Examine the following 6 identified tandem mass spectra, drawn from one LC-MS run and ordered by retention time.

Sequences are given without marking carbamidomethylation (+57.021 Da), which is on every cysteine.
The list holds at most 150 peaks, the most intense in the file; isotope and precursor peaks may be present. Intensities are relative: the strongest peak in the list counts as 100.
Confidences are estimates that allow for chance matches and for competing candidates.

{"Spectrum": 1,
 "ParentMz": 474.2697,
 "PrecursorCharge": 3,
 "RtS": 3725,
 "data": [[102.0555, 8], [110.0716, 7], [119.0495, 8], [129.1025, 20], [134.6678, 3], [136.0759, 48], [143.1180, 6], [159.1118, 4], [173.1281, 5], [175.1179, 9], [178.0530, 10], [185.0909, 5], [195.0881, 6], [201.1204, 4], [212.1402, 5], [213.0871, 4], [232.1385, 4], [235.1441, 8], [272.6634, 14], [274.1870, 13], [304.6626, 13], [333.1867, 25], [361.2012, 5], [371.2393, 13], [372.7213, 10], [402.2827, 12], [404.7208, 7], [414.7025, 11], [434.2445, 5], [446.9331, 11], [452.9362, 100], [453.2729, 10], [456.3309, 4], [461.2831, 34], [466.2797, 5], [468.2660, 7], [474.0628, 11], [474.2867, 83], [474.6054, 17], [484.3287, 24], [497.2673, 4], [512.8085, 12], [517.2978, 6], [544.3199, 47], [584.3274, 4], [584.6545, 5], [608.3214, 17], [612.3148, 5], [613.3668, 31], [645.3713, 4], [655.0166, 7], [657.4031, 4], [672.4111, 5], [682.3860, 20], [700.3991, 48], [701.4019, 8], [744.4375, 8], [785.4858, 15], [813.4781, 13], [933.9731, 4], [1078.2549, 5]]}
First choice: RTIIESIM(ox)KTGR
Probability correct: 0.99
Cleavages seen: 9 of 11 | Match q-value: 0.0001
Peaks accounted for:
ion	m/z
Imm-E	102.0555
y1+	175.1179
y2+	232.1385
y5-CH4SO++	272.6634
y5++	304.6626
y3+	333.1867
y6++	361.2012
b3+	371.2393
y7-CH4SO++	372.7213
y7++	404.7208
parent-CH4SO+++	452.9362
parent-CH4SO+++ isotope	453.2729
a4+	456.3309
y4+	461.2831
parent-H2O+++	468.2660
b4+	484.3287
y5-CH4SO+	544.3199
y5+	608.3214
b5+	613.3668
y6-CH4SO+	657.4031
b6-H2O+	682.3860
b6+	700.3991
b6+ isotope	701.4019
y7-CH4SO+	744.4375
a7+	785.4858
b7+	813.4781

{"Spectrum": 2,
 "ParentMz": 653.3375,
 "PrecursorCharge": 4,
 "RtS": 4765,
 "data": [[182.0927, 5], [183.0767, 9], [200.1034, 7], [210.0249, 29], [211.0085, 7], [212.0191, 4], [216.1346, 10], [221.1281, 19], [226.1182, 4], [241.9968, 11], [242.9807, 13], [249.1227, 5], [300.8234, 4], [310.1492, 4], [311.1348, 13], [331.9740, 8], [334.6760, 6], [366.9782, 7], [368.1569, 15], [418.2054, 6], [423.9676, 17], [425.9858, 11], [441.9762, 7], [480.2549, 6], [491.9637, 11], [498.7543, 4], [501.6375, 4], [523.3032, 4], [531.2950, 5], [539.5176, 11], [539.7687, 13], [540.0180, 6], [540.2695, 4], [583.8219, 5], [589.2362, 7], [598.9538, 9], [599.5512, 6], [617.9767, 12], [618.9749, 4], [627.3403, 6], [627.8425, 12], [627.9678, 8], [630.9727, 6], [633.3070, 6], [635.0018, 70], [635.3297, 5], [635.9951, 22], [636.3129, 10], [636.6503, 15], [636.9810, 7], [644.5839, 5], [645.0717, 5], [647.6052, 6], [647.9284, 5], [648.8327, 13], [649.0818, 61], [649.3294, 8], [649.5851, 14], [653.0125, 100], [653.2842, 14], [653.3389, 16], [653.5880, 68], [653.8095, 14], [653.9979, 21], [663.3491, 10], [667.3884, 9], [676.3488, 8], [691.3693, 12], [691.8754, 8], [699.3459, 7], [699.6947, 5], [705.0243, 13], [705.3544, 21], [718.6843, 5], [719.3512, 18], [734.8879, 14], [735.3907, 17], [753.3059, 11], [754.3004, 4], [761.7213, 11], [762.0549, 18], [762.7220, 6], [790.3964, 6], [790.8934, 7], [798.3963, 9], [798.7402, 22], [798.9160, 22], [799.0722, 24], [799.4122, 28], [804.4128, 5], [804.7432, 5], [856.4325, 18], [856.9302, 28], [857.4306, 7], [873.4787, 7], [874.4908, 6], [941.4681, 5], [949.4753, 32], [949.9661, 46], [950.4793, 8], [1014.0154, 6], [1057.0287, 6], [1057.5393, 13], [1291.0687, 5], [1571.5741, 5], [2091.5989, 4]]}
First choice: QAQGISKWDQSQSHRPLPYVER
Probability correct: 0.99
Cleavages seen: 12 of 21 | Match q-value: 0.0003
Peaks accounted for:
ion	m/z
b2-H2O+	182.0927
b2-NH3+	183.0767
b2+	200.1034
b3-H2O+	310.1492
b3-NH3+	311.1348
b4-NH3+	368.1569
b5-H2O+	480.2549
b9-H2O++	498.7543
y9++	583.8219
y10++	627.3403
y15+++	633.3070
parent-H2O++++	648.8327
parent-NH3++++	649.0818
parent-NH3++++ isotope	649.3294
parent-NH3++++ 2nd isotope	649.5851
parent++++	653.3389
y5+	663.3491
y11++	691.3693
y11++ isotope	691.8754
y17+++	705.0243
y17+++ isotope	705.3544
y12++	734.8879
y12++ isotope	735.3907
y19+++	761.7213
y19+++ isotope	762.0549
y13-NH3++	790.3964
y13-NH3++ isotope	790.8934
y13++	798.9160
y13++ isotope	799.4122
y20+++	804.4128
y20+++ isotope	804.7432
y14++	856.4325
y14++ isotope	856.9302
y14++ 2nd isotope	857.4306
y7+	873.4787
y15++	949.4753
b18-H2O++	1014.0154
y17++	1057.0287
y17++ isotope	1057.5393

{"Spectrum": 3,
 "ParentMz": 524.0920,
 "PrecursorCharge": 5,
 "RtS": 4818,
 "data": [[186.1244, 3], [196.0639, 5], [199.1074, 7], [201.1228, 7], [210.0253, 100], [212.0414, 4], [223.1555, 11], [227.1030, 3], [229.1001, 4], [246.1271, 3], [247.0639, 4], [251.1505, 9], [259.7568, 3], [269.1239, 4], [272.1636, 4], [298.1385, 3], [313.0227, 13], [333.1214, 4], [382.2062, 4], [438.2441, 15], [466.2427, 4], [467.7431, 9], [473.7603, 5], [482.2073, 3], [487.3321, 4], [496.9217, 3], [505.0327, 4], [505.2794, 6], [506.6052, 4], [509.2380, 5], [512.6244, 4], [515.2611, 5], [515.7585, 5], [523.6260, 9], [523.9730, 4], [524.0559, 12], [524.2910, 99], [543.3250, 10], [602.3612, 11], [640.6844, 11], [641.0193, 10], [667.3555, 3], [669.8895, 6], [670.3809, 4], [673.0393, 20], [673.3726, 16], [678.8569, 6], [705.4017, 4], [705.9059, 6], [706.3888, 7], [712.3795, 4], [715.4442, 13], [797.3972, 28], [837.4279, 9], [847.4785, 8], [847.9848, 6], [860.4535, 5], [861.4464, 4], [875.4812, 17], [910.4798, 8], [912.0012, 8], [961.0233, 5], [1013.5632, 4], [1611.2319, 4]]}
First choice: SIAAGSLPPEANVAAVRPVPGKHYSK
Probability correct: 0.90
Cleavages seen: 9 of 25 | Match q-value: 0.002
Peaks accounted for:
ion	m/z
y3++	199.1074
b2+	201.1228
b3+	272.1636
b5-H2O+	382.2062
y18+++	640.6844
y18+++ isotope	641.0193
y12++	669.8895
y19+++	673.0393
y19+++ isotope	673.3726
y13++	705.4017
y13++ isotope	705.9059
y16++	847.4785
y16++ isotope	847.9848
y17++	912.0012

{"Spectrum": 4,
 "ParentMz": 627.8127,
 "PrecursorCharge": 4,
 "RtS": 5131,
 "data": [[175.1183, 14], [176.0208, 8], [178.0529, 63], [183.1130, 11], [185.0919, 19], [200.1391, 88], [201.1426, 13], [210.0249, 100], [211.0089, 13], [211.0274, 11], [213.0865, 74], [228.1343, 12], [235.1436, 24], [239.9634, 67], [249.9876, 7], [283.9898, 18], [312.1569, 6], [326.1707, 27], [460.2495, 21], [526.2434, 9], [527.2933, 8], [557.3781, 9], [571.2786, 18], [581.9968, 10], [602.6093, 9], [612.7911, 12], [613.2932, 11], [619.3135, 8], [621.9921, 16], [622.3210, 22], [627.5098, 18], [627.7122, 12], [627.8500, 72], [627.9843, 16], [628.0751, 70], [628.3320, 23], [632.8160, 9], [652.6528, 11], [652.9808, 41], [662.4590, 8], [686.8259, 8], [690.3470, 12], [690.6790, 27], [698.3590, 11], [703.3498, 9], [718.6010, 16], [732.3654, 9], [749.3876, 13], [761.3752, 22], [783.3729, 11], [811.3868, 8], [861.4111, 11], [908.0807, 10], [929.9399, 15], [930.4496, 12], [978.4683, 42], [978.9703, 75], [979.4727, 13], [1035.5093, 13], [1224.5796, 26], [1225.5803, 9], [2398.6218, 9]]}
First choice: NIPDLPSNASKFPHEYHTPTSR
Probability correct: 0.90
Cleavages seen: 9 of 21 | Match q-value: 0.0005
Peaks accounted for:
ion	m/z
y1+	175.1183
a2+	200.1391
a2+ isotope	201.1426
b2+	228.1343
internal IPD	326.1707
y4+	460.2495
y10++	612.7911
y10++ isotope	613.2932
y17+++	652.6528
y18+++	690.3470
y18+++ isotope	690.6790
y6+	698.3590
y7+	861.4111
y16++	929.9399
y16++ isotope	930.4496
y17++	978.4683
y17++ isotope	978.9703
y17++ 2nd isotope	979.4727
y10+	1224.5796
y10+ isotope	1225.5803

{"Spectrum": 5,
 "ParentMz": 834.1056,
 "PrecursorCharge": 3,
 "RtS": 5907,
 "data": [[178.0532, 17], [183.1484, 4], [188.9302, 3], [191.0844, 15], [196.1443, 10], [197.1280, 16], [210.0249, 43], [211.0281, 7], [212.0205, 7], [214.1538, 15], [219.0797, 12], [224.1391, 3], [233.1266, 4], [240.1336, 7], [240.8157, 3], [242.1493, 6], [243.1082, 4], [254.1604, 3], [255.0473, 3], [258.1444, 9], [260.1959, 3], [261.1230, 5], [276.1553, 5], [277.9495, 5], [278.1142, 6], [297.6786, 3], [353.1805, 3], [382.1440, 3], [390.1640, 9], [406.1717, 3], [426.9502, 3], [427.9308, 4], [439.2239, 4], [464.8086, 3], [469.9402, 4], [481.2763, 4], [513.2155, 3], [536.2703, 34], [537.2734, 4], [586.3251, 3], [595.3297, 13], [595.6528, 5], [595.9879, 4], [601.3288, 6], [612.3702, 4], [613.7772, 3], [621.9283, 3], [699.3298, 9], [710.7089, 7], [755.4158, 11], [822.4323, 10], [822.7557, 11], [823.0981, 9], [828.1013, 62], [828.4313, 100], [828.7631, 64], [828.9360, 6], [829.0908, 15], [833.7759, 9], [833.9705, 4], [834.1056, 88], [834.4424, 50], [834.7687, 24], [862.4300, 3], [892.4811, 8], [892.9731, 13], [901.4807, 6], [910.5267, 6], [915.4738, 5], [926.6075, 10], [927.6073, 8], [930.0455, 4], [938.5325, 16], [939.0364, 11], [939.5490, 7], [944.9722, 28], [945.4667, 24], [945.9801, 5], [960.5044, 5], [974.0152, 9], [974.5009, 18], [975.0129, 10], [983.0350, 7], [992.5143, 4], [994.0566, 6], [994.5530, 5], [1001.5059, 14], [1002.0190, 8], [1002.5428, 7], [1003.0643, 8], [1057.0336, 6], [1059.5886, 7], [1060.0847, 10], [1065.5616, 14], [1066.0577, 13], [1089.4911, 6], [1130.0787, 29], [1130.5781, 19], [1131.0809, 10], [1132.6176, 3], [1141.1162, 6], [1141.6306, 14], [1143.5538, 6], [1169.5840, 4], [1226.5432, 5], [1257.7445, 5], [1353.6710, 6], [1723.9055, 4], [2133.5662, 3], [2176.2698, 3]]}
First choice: QIEKLPRPQALHDFQYPYEK
Probability correct: 0.99
Cleavages seen: 10 of 19 | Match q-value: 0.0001
Peaks accounted for:
ion	m/z
a2+	214.1538
b2-H2O+	224.1391
internal YP-CO	233.1266
b2+	242.1493
internal PR	254.1604
y2-H2O+	258.1444
internal YP	261.1230
y2+	276.1553
b5-H2O++	297.6786
b3-H2O+	353.1805
internal PYE	390.1640
y3+	439.2239
b4-H2O+	481.2763
y4+	536.2703
y4+ isotope	537.2734
b5+	612.3702
y9++	613.7772
y5+	699.3298
y17+++	710.7089
b13-NH3++	755.4158
parent-H2O+++	828.1013
parent-H2O+++ isotope	828.4313
parent-H2O+++ 2nd isotope	828.7631
parent-H2O+++ 3rd isotope	829.0908
parent+++	834.1056
parent+++ isotope	834.4424
b15-H2O++	892.4811
b15-NH3++	892.9731
b15++	901.4807
y15++	944.9722
y15++ isotope	945.4667
b16-H2O++	974.0152
b16-NH3++	974.5009
b16++	983.0350
y16-H2O++	992.5143
y16++	1001.5059
y17-NH3++	1057.0336
y17++	1065.5616
y17++ isotope	1066.0577
y8+	1089.4911
y18++	1130.0787
y18++ isotope	1130.5781
y18++ 2nd isotope	1131.0809
y9+	1226.5432
b11-NH3+	1257.7445

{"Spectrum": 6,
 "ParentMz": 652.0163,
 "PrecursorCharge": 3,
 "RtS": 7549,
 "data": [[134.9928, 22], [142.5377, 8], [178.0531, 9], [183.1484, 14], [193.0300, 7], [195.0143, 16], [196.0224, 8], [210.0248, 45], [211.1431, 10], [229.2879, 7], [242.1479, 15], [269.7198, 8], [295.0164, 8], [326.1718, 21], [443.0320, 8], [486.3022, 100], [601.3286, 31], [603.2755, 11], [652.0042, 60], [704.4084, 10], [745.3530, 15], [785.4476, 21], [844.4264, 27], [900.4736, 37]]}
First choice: IQMKEDVPLDALDPLTR
Probability correct: 0.90
Cleavages seen: 7 of 16 | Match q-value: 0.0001
Peaks accounted for:
ion	m/z
internal PL-CO	183.1484
internal PL	211.1431
b2+	242.1479
internal PLD	326.1718
y4+	486.3022
y5+	601.3286
b6+	745.3530
y7+	785.4476
b7+	844.4264
y8+	900.4736

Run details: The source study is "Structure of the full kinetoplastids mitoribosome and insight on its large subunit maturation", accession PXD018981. Species listed for the study: Leishmania tarentolae and Trypanosoma cruzi cruzi. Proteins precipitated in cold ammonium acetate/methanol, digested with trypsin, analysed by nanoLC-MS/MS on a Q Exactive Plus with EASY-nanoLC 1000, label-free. Digestion protease: trypsin.